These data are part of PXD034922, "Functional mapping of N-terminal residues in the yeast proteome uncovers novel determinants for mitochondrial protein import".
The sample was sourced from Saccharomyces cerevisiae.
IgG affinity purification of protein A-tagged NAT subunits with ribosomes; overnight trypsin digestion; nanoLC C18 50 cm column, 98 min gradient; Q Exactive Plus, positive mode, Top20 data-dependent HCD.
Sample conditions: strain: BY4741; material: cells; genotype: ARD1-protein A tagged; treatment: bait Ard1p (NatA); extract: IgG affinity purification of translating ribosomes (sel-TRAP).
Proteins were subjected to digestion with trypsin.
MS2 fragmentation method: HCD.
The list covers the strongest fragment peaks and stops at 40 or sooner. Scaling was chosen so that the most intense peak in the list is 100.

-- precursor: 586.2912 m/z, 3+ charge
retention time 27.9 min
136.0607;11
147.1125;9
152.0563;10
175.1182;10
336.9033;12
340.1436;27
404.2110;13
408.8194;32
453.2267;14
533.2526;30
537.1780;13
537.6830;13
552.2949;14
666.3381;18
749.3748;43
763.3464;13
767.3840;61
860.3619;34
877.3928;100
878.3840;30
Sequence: MAHIVNTINTEEGAEK (confidence 0.99)
Modifications: none; Monoisotopic mass: 1755.8461 Da; Precursor mass error: +3.2 ppm; Matched intensity: 74%; Bond coverage: 10 of 15; Organism: Saccharomyces cerevisiae
Peak identities:
136.0607;11 ?
147.1125;9 y1
152.0563;10 ?
175.1182;10 ?
336.9033;12 ?
340.1436;27 b3
404.2110;13 y4
408.8194;32 ?
453.2267;14 b4
533.2526;30 y5
537.1780;13 ?
537.6830;13 ?
552.2949;14 b5
666.3381;18 b6
749.3748;43 b7-H2O
763.3464;13 y7
767.3840;61 b7
860.3619;34 y8-NH3
877.3928;100 y8
878.3840;30 ?